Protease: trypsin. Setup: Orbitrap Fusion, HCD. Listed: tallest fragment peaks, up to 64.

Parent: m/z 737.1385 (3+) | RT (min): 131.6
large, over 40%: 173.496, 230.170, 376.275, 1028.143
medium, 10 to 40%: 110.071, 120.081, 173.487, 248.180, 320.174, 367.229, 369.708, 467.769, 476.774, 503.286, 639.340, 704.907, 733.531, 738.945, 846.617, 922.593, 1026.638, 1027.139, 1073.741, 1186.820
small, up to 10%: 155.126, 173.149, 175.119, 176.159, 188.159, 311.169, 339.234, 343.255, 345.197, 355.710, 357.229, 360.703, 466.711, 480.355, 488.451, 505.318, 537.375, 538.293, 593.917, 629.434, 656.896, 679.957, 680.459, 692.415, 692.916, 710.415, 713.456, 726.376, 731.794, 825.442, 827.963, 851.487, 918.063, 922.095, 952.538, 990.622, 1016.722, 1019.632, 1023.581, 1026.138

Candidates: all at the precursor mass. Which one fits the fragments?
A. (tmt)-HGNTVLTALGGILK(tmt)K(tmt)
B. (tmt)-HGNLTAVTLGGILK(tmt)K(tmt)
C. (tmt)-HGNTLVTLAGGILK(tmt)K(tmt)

A
Matches among the b and y ions: 22 for A, 14 for B and 18 for C.

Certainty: almost certain
Ions assigned: 110.071 = immonium H, 230.170 = cleaved tag, 311.169 = b4-H2O^2, 320.174 = b4^2, 339.234 = a1, 360.703 = b5-H2O^2, 367.229 = b1, 369.708 = b5^2, 376.275 = y1, 467.769 = b7-H2O^2, 476.774 = b7^2, 480.355 = y4^2, 503.286 = b8-H2O^2, 537.375 = y6^2, 538.293 = b3, 593.917 = y7^2, 629.434 = y8^2, 639.340 = b4, 679.957 = y9^2, 680.459 = y9^2 isotope, 733.531 = y2, 738.945 = b13^2, 846.617 = y3, 851.487 = b6, 922.095 = y14^2, 952.538 = b7, 1016.722 = y5, 1023.581 = b8, 1073.741 = y6, 1186.820 = y7